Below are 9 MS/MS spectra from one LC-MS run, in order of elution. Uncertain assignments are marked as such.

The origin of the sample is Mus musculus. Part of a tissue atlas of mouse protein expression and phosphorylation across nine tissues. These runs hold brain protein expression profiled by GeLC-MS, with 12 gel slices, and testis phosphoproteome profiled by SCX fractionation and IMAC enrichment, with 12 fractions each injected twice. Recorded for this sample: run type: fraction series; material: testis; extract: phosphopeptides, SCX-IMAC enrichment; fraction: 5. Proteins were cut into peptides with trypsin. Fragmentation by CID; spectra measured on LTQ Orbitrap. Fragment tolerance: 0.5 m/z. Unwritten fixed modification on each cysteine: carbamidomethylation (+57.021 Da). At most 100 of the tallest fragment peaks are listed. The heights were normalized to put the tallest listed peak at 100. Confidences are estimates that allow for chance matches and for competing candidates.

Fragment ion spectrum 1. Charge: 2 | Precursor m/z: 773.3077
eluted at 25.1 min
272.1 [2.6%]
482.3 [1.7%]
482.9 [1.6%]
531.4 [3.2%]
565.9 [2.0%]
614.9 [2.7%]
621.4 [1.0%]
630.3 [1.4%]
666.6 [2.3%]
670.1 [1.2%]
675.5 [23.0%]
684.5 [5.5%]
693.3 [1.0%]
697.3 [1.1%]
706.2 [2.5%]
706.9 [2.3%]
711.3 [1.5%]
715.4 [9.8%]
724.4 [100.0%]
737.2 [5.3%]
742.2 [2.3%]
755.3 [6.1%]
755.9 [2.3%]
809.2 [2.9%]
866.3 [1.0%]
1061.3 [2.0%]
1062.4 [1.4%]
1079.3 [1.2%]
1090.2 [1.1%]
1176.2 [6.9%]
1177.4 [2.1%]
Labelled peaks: 272.1 is y2, 737.2 is y7, 531.4 is y10^2+, 614.9 is y11^2+, 809.2 is b7, 711.3 is b7-H3PO4, 1176.2 is b12-H3PO4, 724.4 is prec-H3PO4^2+
Assignment: TSES[Phospho]PARGPSGS[Phospho]PR, 0.95
Organism: Mus musculus
Observed mass: 1544.601 Da
Residues the ladder does not order: T1-E3, P5-R7, G8-S12, P13-R14

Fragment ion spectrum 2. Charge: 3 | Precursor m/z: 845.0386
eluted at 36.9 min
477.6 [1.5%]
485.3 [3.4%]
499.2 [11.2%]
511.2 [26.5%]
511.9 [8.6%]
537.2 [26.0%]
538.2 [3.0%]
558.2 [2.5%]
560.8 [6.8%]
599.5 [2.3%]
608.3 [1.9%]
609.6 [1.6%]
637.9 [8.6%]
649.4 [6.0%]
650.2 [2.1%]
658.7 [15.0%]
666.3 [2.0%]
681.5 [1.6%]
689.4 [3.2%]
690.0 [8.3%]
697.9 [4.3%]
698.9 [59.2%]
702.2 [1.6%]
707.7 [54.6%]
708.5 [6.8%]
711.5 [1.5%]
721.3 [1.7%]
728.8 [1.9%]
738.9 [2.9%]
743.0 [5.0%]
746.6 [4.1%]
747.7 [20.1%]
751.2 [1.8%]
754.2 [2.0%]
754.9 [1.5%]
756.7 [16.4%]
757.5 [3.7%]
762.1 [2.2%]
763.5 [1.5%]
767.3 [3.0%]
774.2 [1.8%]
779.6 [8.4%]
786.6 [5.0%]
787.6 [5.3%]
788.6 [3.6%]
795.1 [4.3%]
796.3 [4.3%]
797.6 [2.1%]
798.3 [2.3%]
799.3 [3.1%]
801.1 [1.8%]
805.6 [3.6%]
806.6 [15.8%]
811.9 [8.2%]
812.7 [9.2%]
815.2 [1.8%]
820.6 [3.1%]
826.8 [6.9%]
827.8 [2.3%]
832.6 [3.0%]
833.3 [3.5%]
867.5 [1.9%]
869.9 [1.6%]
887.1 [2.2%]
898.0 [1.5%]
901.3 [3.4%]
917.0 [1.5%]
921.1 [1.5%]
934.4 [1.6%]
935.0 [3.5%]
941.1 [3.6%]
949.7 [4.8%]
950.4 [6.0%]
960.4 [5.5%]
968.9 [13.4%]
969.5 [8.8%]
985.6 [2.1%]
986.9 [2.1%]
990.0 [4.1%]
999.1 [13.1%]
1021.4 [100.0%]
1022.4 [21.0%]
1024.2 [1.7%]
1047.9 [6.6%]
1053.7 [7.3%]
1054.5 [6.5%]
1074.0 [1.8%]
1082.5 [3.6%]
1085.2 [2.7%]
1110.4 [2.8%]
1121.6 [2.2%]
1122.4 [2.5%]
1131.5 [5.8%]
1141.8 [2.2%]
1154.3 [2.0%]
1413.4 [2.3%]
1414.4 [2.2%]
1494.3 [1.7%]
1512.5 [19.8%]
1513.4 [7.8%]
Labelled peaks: 537.2 is y5, 666.3 is y6, 1021.4 is y9, 511.2 is y9^2+, 1413.4 is b13, 1512.5 is b14, 999.1 is b18^2+, 637.9 is y12-H2O^2+, 499.2 is b5-H2O, 658.7 is b13-H3PO4^2+, 747.7 is b14-H2O^2+, 1082.5 is b21-H3PO4^2+, 707.7 is b14-H3PO4^2+ or b13^2+, 756.7 is b14^2+ or b15-H3PO4^2+, 779.6 is y15-H3PO4^2+ or y14^2+, 812.7 is prec-H3PO4^3+, 538.2 is y5 isotope, 1022.4 is y9 isotope, 1513.4 is b14 isotope
Assignment: RSDSAPPS[Phospho]PVS[Phospho]ATVPEEEPPAPR, 0.30 / RS[Phospho]DSAPPS[Phospho]PVSATVPEEEPPAPR, 0.25 / RSDS[Phospho]APPS[Phospho]PVSATVPEEEPPAPR, 0.20 / RSDSAPPS[Phospho]PVSAT[Phospho]VPEEEPPAPR, 0.05
Organism: Mus musculus
Observed mass: 2532.094 Da

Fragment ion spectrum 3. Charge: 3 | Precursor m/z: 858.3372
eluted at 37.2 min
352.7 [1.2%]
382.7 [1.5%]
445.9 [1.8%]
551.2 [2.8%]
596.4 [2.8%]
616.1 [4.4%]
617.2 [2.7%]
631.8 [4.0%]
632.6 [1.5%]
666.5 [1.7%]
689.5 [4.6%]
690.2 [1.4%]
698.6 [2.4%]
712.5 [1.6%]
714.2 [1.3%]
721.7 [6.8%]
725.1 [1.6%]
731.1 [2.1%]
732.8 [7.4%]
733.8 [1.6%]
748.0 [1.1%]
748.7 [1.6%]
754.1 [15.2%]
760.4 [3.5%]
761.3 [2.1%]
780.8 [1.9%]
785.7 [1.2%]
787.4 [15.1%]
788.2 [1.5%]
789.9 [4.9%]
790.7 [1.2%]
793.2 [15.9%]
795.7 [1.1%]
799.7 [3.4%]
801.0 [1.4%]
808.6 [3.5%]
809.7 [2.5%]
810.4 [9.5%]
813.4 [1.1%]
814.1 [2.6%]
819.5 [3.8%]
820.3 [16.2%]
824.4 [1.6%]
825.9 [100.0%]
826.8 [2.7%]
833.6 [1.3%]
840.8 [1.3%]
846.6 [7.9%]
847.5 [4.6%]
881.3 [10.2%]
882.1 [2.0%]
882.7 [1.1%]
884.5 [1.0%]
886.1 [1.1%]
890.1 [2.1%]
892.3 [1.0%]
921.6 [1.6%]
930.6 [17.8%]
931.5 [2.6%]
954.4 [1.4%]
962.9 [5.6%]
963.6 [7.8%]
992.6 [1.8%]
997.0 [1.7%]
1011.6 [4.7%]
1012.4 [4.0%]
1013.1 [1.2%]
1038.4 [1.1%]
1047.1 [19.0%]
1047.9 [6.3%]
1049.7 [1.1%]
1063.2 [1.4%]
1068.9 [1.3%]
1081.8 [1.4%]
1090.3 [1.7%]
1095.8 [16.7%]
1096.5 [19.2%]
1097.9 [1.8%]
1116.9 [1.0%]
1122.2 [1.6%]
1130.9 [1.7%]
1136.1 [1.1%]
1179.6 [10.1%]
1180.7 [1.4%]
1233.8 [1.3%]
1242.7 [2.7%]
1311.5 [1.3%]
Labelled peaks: 596.4 is y12^2+, 631.8 is y13^2+, 689.5 is y14^2+, 732.8 is y15^2+, 930.6 is y18^2+, 1095.8 is y21^2+, 731.1 is y21^3+, 1179.6 is y22^2+, 551.2 is b5, 881.3 is b7, 962.9 is y19-H3PO4^2+, 1047.1 is y21-H3PO4^2+, 754.1 is y22-H3PO4^3+, 616.1 is b6-H3PO4, 793.2 is b15-H3PO4^2+, 825.9 is prec-H3PO4^3+, 882.1 is b7 isotope
Assignment: TNS[Phospho]PAYS[Phospho]DISDAGEDGEGKVDSAK, 0.50 / TNS[Phospho]PAYSDIS[Phospho]DAGEDGEGKVDSAK, 0.35 / T[Phospho]NSPAYS[Phospho]DISDAGEDGEGKVDSAK, 0.05
Observed mass: 2571.990 Da

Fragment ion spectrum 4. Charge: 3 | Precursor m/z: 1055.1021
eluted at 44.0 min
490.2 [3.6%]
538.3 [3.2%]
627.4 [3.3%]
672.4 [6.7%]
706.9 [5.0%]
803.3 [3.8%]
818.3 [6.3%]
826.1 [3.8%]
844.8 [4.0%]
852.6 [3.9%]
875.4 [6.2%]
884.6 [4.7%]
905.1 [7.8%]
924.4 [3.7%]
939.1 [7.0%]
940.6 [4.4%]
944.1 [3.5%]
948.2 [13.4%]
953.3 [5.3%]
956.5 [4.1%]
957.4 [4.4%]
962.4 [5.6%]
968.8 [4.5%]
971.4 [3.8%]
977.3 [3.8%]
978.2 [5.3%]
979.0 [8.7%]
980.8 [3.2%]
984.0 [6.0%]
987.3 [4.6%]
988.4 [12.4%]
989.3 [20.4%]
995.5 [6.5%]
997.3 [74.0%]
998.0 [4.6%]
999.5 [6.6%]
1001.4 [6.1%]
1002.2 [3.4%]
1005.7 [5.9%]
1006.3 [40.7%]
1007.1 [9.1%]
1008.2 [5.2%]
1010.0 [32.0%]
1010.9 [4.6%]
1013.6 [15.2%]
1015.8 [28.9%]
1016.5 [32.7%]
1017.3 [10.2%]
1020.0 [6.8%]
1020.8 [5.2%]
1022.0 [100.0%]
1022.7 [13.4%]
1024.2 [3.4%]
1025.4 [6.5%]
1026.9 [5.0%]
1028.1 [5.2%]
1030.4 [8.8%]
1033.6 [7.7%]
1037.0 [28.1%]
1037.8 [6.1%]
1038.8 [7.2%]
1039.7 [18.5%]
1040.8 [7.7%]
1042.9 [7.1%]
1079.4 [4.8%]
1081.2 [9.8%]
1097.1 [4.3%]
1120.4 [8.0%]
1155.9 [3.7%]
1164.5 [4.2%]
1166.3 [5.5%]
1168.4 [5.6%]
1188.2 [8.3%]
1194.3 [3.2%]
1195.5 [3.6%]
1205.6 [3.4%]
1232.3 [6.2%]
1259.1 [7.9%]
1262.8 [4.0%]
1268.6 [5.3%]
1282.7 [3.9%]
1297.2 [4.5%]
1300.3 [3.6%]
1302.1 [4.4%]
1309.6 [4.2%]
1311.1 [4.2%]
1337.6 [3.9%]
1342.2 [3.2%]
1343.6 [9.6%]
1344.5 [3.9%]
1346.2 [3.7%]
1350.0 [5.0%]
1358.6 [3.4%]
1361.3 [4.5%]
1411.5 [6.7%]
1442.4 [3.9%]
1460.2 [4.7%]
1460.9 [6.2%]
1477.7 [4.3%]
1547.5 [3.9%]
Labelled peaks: 490.2 is y4, 1006.3 is b8-H2O, 1025.4 is b9-H3PO4, 1343.6 is b11-H2O, 999.5 is b17-H3PO4^2+, 1081.2 is b18-H3PO4^2+, 1460.2 is b25-H3PO4^2+, 1022.7 is prec-H3PO4^3+, 1007.1 is b8-H2O isotope
Assignment: LEETEVRS[Phospho]VAS[Phospho]NQSEM[Oxidation]EYSSLQDMPK, 0.30 / LEET[Phospho]EVRSVASNQS[Phospho]EM[Oxidation]EYSSLQDMPK, 0.15 / LEET[Phospho]EVRSVAS[Phospho]NQSEM[Oxidation]EYSSLQDMPK, 0.15 / LEETEVRS[Phospho]VASNQS[Phospho]EM[Oxidation]EYSSLQDMPK, 0.10
Observed mass: 3162.284 Da

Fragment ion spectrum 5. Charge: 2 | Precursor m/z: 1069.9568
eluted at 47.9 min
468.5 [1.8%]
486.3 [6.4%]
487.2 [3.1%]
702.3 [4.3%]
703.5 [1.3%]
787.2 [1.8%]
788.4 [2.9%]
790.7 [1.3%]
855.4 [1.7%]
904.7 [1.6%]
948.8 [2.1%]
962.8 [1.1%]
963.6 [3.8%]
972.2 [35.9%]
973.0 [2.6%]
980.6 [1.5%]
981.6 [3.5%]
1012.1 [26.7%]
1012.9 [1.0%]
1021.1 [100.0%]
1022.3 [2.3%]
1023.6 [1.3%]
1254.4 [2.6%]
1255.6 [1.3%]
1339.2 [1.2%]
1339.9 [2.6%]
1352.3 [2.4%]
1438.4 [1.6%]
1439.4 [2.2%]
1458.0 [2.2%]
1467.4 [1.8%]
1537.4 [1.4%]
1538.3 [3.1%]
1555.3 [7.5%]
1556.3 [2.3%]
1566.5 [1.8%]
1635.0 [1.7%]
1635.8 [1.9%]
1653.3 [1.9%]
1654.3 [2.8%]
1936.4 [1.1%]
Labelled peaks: 486.3 is y5, 702.3 is y7, 1352.3 is y13, 1254.4 is y13-H3PO4, 1555.3 is b15-H3PO4, 1021.1 is prec-H3PO4^2+, 703.5 is y7 isotope, 1255.6 is y13-H3PO4 isotope, 1556.3 is b15-H3PO4 isotope
Assignment: FALLQVDSGS[Phospho]GS[Phospho]DSEPGKGK, 0.30 / FALLQVDS[Phospho]GSGS[Phospho]DSEPGKGK, 0.30 / FALLQVDS[Phospho]GS[Phospho]GSDSEPGKGK, 0.20
Organism: Mus musculus
Observed mass: 2137.899 Da

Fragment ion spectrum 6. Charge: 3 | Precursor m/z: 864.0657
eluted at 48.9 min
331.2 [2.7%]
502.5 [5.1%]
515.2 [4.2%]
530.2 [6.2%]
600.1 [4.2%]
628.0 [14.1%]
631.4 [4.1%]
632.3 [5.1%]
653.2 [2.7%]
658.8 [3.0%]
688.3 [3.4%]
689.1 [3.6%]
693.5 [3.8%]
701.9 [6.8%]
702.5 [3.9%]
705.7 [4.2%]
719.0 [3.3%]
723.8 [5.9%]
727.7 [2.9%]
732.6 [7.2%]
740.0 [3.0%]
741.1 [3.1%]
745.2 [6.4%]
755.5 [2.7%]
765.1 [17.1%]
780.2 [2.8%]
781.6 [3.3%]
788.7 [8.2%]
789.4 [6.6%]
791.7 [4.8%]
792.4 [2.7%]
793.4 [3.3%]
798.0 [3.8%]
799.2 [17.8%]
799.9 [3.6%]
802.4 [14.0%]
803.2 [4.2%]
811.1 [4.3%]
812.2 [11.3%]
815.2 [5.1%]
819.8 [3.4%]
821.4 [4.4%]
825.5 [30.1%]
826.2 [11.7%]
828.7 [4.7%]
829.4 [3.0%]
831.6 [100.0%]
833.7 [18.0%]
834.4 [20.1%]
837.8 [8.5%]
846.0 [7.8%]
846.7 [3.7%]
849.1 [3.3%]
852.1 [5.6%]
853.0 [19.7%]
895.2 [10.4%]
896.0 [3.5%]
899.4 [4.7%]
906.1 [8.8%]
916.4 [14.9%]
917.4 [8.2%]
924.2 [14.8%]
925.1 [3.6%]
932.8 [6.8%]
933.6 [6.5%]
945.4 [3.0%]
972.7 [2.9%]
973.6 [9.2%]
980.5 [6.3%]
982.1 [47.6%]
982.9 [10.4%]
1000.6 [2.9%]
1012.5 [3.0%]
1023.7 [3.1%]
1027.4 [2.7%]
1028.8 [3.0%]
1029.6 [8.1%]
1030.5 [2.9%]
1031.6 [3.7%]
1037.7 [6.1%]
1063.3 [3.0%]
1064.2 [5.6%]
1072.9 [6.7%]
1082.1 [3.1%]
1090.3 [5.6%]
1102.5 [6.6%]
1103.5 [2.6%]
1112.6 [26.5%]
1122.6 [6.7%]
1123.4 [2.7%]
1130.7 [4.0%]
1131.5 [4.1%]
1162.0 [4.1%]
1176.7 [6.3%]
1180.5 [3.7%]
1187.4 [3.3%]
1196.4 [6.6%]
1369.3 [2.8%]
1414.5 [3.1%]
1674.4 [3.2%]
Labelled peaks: 631.4 is y6, 745.2 is y7, 802.4 is y8, 916.4 is y9, 1029.6 is y10, 653.2 is y12^2+, 701.9 is y13^2+, 834.4 is y15^2+, 982.1 is y18^2+, 628.0 is b5, 924.2 is b8, 1414.5 is b12, 837.8 is b14^2+, 895.2 is b15^2+, 980.5 is b17^2+, 530.2 is b5-H3PO4, 826.2 is b8-H3PO4, 906.1 is b8-H2O, 1090.3 is b10-H3PO4, 1187.4 is b11-H3PO4, 658.8 is b12-H3PO4^2+, 788.7 is b14-H3PO4^2+, 846.0 is b15-H3PO4^2+, 831.6 is prec-H3PO4^3+, 803.2 is y8 isotope, 917.4 is y9 isotope, 925.1 is b8 isotope, 1030.5 is y10 isotope
Assignment: SLS[Phospho]PYPKAPS[Phospho]PEFLNGNNSVVGR, 0.85 / S[Phospho]LSPYPKAPS[Phospho]PEFLNGNNSVVGR, 0.15
Organism: Mus musculus
Observed mass: 2589.175 Da
Residues the ladder does not order: S1-Y5, P6-A8, P9-S10, N18-R23

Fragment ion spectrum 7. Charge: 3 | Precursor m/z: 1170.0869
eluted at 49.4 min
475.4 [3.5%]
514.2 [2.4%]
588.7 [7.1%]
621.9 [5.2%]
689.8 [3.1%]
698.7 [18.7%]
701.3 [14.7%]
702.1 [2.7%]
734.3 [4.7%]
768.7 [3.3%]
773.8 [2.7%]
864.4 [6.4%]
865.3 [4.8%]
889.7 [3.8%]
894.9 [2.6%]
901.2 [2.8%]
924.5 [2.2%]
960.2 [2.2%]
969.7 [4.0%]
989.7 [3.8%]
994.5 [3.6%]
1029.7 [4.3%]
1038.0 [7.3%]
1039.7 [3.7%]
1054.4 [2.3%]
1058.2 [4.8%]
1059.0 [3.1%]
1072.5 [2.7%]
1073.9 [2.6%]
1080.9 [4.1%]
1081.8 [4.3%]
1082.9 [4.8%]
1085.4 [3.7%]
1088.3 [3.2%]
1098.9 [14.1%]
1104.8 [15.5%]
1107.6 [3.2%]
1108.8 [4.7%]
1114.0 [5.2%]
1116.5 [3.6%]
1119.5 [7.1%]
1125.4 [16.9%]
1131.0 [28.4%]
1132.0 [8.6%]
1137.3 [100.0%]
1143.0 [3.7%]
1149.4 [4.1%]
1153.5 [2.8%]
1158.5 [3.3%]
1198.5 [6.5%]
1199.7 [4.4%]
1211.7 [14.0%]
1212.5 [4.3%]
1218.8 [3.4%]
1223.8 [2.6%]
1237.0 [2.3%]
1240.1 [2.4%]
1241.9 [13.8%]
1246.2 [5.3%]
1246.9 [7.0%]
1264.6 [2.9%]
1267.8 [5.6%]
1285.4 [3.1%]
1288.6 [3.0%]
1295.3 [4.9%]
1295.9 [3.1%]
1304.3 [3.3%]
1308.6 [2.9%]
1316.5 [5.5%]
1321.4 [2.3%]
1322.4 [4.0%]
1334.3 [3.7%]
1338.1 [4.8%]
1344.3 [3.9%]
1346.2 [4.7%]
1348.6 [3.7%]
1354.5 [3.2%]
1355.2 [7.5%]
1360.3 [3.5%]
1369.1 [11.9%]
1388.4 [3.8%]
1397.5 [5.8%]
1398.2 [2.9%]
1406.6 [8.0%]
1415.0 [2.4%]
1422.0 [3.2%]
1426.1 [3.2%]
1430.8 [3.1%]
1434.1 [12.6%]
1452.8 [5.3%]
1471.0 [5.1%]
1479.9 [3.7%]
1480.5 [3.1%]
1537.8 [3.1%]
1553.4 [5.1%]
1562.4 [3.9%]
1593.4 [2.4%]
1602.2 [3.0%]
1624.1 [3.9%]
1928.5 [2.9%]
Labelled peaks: 698.7 is y13^2+, 1406.6 is y26^2+, 1072.5 is b11, 1928.5 is b17, 1624.1 is b30^2+, 1198.5 is y22-H3PO4^2+, 1241.9 is y23-H3PO4^2+, 1285.4 is y24-H3PO4^2+, 1369.1 is y25-H2O^2+
Assignment: ASEDFFGSSSGYS[Phospho]S[Phospho]EDDLAGYTDSDQHSSGSR, 0.55 / ASEDFFGSSSGYSS[Phospho]EDDLAGYTDSDQHS[Phospho]SGSR, 0.05 / ASEDFFGSSSGYSS[Phospho]EDDLAGYTDSDQHSS[Phospho]GSR, 0.05
Observed mass: 3507.239 Da

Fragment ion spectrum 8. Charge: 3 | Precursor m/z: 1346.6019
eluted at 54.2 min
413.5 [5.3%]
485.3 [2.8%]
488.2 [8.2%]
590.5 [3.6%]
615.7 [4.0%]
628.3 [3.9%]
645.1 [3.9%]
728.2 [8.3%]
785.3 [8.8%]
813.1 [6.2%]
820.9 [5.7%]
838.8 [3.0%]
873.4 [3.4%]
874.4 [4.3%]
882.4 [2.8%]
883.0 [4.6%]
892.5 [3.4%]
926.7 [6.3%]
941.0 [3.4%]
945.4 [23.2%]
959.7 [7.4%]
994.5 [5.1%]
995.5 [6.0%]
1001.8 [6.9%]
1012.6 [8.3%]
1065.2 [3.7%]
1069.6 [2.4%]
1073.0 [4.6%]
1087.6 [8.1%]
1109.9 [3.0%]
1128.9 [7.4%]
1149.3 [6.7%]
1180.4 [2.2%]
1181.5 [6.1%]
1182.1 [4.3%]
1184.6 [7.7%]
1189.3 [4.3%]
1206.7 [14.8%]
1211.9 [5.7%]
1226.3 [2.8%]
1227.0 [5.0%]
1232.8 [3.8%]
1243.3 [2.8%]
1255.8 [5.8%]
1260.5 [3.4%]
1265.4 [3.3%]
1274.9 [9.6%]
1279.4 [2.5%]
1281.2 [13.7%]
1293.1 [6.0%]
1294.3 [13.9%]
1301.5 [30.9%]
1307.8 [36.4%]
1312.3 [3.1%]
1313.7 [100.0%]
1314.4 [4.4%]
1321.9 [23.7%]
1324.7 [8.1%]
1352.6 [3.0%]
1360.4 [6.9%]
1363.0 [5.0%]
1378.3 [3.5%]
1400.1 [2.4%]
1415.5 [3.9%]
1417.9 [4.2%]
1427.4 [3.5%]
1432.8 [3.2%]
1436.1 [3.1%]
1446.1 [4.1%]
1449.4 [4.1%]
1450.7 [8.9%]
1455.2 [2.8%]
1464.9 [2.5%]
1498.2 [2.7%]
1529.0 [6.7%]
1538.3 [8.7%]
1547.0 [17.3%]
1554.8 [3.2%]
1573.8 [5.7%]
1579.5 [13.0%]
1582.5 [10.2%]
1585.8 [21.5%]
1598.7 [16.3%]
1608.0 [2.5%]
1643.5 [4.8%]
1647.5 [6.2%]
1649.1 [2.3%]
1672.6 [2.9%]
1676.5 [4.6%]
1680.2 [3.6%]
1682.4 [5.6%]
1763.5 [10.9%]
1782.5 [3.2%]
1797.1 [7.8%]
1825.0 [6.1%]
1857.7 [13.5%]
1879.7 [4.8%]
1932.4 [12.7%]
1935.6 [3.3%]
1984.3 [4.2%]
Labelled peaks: 488.2 is y4, 1450.7 is y13, 1579.5 is y14, 1763.5 is y16, 1206.7 is y22^2+, 1363.0 is y25^2+, 1455.2 is y27^2+, 1547.0 is y29^2+, 1582.5 is y30^2+, 645.1 is b6, 874.4 is b9, 945.4 is b10, 1313.7 is b14, 1087.6 is b22^2+, 1436.1 is b28^2+, 1932.4 is b38^2+, 1012.6 is y10-H3PO4, 1069.6 is y11-H3PO4, 1352.6 is y13-H3PO4, 1498.2 is y29-H3PO4^2+, 1538.3 is y29-H2O^2+, 728.2 is b7-H2O, 785.3 is b8-H2O, 1608.0 is b33-H3PO4^2+, 1643.5 is b34-H3PO4^2+, 1598.7 is a17, 1294.3 is b27-H3PO4^2+ or b26^2+
Assignment: HSSFADTGAAPSALSPES[Phospho]PVLATSPEPWGPSLSAS[Phospho]PESR, 0.45 / HSSFADTGAAPSALS[Phospho]PESPVLATSPEPWGPSLSAS[Phospho]PESR, 0.40
Organism: Mus musculus
Observed mass: 4036.784 Da

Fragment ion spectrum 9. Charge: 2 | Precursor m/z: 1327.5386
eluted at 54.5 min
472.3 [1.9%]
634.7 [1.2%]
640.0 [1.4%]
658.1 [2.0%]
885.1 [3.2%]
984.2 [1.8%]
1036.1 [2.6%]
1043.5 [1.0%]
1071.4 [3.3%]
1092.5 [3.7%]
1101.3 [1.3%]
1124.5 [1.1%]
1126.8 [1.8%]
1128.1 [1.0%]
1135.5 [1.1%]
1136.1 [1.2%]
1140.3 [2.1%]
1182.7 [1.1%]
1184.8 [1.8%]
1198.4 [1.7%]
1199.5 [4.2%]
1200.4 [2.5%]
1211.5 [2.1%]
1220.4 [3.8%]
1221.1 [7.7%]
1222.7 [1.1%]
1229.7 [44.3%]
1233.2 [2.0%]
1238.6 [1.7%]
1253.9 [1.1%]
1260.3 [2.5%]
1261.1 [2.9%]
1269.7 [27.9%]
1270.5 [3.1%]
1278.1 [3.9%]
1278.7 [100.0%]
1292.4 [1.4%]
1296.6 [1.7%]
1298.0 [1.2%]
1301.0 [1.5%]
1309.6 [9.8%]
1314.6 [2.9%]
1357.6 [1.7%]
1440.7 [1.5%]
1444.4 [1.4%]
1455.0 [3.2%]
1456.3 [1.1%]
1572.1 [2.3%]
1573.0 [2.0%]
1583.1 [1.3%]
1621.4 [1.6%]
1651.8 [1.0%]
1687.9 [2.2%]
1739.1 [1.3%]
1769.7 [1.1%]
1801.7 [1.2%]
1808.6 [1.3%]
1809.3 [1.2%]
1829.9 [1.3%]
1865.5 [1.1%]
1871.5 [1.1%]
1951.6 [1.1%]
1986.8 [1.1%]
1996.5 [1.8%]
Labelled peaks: 1071.4 is y9, 1199.5 is y10, 1314.6 is y11, 1687.9 is y14, 1233.2 is y20^2+, 1211.5 is b10, 1036.1 is y17-H3PO4^2+, 1092.5 is y18-H3PO4^2+, 984.2 is b9-H3PO4, 1357.6 is b12-H3PO4, 1278.7 is prec-H3PO4^2+, 1200.4 is y10 isotope
Assignment: TSALLFS[Phospho]S[Phospho]DEEDQWNIADSHTK, 0.65 / TS[Phospho]ALLFSS[Phospho]DEEDQWNIADSHTK, 0.10 / TS[Phospho]ALLFS[Phospho]SDEEDQWNIADSHTK, 0.10 / T[Phospho]SALLFSS[Phospho]DEEDQWNIADSHTK, 0.05
Organism: Mus musculus
Observed mass: 2653.063 Da